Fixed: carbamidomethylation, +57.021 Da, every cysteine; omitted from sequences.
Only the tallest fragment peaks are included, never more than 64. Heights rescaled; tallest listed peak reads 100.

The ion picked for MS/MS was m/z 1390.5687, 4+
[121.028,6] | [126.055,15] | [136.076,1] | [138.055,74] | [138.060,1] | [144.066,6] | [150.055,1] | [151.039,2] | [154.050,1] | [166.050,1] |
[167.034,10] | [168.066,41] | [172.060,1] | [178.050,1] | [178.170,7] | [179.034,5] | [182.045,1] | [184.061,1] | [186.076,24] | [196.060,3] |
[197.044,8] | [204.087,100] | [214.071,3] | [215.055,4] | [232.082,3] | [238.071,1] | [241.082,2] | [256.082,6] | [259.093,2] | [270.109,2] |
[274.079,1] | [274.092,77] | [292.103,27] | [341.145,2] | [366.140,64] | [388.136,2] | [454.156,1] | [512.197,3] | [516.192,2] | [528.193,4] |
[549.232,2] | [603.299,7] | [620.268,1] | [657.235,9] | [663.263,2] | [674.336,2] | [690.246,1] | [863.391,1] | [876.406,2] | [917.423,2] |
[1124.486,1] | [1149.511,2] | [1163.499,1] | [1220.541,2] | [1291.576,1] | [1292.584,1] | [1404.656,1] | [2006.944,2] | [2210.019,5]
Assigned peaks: {"HexNAc fragment oxonium": 138.06, "HexNAc fragment oxonium": 144.07, "HexNAc-2H2O oxonium": 168.07, "HexNAc-H2O oxonium": 186.08, "HexNAc oxonium": 204.09, "int EE-H2O": 241.08, "int EE": 259.09, "NeuAc-H2O oxonium": 274.09, "NeuAc oxonium": 292.10, "HexHexNAc oxonium": 366.14, "HexHexNAcFuc oxonium": 512.20, "Hex2HexNAc oxonium": 528.19, "y5": 603.30, "HexHexNAcNeuAc oxonium": 657.24, "y6": 674.34, "y8": 917.42, "y10": 1149.51, "b13": 1404.66, "Y0": 2006.94, "Y1": 2210.02}
Suggested sequence: AVISMLNETMNEAPEETK, glycosylated (about 3551 Da of glycan, composition uncertain), taking the precursor as the M+1 isotope peak 90%
Observed mass: 5558.246 Da

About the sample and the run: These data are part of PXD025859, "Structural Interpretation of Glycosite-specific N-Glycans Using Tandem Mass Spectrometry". Conditions of this sample: organism: Mus musculus; material: brain; treatment: untreated; extract: C18 desalting, MAX then HILIC glycopeptide enrichment. Digestion: trypsin. MS2 spectra: HCD, acquired on Orbitrap Fusion Lumos.